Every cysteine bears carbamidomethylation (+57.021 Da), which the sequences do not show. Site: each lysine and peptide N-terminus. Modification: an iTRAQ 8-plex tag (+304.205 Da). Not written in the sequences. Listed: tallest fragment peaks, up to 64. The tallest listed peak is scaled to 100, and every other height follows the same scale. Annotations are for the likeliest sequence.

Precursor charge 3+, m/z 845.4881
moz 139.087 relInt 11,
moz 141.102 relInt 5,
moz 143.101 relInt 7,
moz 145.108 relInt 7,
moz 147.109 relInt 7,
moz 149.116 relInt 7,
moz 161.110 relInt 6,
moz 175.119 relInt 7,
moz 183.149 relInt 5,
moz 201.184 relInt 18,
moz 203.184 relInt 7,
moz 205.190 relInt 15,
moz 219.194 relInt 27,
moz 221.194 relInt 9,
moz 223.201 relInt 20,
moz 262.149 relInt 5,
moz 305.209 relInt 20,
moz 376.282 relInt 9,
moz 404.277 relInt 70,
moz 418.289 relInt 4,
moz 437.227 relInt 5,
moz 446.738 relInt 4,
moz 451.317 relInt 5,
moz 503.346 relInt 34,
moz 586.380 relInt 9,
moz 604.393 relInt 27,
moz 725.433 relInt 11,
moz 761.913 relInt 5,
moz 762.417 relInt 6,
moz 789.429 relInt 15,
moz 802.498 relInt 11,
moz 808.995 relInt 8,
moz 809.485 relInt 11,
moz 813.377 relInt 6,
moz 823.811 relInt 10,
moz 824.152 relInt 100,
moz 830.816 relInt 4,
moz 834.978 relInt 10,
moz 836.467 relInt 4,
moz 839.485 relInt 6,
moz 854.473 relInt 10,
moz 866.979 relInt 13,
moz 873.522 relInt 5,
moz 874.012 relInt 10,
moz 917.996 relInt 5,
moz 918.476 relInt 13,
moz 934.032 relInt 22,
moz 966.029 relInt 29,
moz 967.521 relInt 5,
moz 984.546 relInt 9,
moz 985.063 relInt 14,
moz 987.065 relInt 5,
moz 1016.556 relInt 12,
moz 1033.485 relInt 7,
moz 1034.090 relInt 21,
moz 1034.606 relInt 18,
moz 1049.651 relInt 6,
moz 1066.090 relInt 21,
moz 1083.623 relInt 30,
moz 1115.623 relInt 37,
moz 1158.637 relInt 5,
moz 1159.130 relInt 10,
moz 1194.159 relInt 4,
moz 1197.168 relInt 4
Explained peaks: 175.119 -> y1; 262.149 -> y2; 789.429 -> y7; 918.476 -> y8; 1033.485 -> y9; 761.913 -> y11 2+; 866.979 -> y13 2+; 966.029 -> y15 2+; 1016.556 -> y16 2+; 1066.090 -> y17 2+; 404.277 -> b1; 503.346 -> b2; 604.393 -> b3; 802.498 -> b5; 808.995 -> b10 2+; 873.522 -> b11 2+; 725.433 -> y7-CH4SO; 854.473 -> y8-CH4SO; 834.978 -> y13-CH4SO 2+; 934.032 -> y15-CH4SO 2+; 1034.090 -> y17-CH4SO 2+; 586.380 -> b3-H2O; 376.282 -> a1; 824.152 -> prec-CH4SO 3+; 839.485 -> prec-H2O 3+; 762.417 -> y11 2+ iso1
Best match: VVTPTPLGKDEPLGIM[Oxidation]SR
Reliability: 99%
Modified residues: oxidation on M16; Chemical formula: C98[13C]14H192N28[15N]2O33S; Precursor error: +1.0 ppm; Share of listed intensity explained: 56%; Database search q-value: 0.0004; Protein's organism: Phaeodactylum tricornutum; Observed mass: 2533.442 Da

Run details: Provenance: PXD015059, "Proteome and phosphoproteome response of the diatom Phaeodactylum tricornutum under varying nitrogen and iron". The sample was prepared from Phaeodactylum tricornutum. Recorded for this sample: material: cells. Protein digestion was performed with trypsin. Which instrument? LTQ Orbitrap Velos.